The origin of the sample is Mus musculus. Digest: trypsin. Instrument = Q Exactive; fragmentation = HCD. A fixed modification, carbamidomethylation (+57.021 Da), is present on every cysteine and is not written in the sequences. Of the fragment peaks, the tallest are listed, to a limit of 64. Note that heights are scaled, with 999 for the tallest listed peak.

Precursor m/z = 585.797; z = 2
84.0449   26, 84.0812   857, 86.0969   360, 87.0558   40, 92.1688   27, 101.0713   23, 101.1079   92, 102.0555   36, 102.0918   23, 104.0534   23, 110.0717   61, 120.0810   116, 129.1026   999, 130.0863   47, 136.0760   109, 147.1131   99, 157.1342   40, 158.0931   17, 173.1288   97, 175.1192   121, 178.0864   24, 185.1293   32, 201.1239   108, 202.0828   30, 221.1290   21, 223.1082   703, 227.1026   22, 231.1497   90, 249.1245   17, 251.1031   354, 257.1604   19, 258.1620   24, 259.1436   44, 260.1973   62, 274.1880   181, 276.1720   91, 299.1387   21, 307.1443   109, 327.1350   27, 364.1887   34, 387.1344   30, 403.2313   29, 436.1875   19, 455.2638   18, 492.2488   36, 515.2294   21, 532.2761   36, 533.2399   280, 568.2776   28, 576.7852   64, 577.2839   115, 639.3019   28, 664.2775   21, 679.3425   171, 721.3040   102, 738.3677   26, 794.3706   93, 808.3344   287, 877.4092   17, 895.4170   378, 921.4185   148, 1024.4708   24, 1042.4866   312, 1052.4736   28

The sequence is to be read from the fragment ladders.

Precursor m/z 585.797 at 2+ works out to 1169.579 Da neutral mass.

y ladder (C-terminus first), start = water + proton (19.018):
y1 175.1192: +156.1014 = R
y2 274.1880: +99.0688 = V
y3 403.2313: +129.0433 = E
y4 532.2761: +129.0448 = E
y5 679.3425: +147.0664 = F
y6 794.3706: +115.0281 = D
y7 895.4170: +101.0464 = T
y8 1042.4866: +147.0696 = F
Intact peptide (MH+) less the final y ion: 128.10 = K

Start at 1.007 (a proton) and follow the b series from the N-terminus:
b2 276.1720: +275.1647 = a gap consistent with F + K
b4 492.2488: +216.0768 = a gap consistent with D + T, or E + S

Record: peptide KFTDFEEVR, matched; mass 1169.572 Da, calculated.

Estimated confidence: 99%
Explained peaks: Imm-E-H2O 84.04 | Imm-K-NH3 84.08 | a(1) 101.11 | Imm-E 102.06 | Imm-F 120.08 | y(1)-NH3 158.09 | y(1) 175.12 | y(2)-NH3 257.16 | b(2)-H2O 258.16 | b(2)-NH3 259.14 | y(2) 274.19 | b(2) 276.17 | y(3) 403.23 | b(4) 492.25 | y(4) 532.28 | parent-H2O 2+ 576.79 | parent-NH3 2+ 577.28 | y(5) 679.34 | y(6) 794.37 | y(7)-H2O 877.41 | y(7) 895.42 | y(8)-H2O 1024.47 | y(8) 1042.49
Apparently also in the isolation window: SYLSGMPECK, 2+, precursor 586.26. Ions: y(1) 147.11 | b(2) 251.10 | y(2) 307.14 | b(3) 364.19 | y(3) 436.19 | y(4) 533.24 | y(5) 664.28 | y(6) 721.30 | y(7) 808.33 | y(8) 921.42